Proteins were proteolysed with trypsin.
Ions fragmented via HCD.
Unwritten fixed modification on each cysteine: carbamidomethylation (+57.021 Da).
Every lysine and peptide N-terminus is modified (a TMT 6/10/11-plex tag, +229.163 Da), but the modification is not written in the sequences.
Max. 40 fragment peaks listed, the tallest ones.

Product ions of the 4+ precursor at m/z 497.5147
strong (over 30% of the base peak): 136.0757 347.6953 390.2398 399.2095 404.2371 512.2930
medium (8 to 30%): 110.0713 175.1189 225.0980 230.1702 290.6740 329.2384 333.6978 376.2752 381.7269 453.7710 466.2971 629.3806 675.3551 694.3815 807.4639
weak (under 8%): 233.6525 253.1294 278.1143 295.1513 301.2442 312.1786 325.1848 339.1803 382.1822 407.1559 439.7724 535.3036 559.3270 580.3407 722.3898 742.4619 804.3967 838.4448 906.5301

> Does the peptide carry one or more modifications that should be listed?
None.

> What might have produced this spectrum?
VHNNIVYNEYISHR 99%

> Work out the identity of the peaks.
ion	m/z
imm. H	110.07
imm. Y	136.08
y1	175.12
internal SH	225.10
whole tag	230.17
b2++	233.65
internal YN	278.11
b3++	290.67
y2-NH3	295.15
a1	301.24
y2	312.18
b1	329.24
b4-NH3++	339.18
b4++	347.70
y3-NH3	382.18
y3	399.21
b5++	404.24
internal YNE	407.16
b6++	453.77
b2	466.30
y4	512.29
b7++	535.30
b3	580.34
y5	675.36
b4	694.38
y6	804.40
b5	807.46
b6	906.53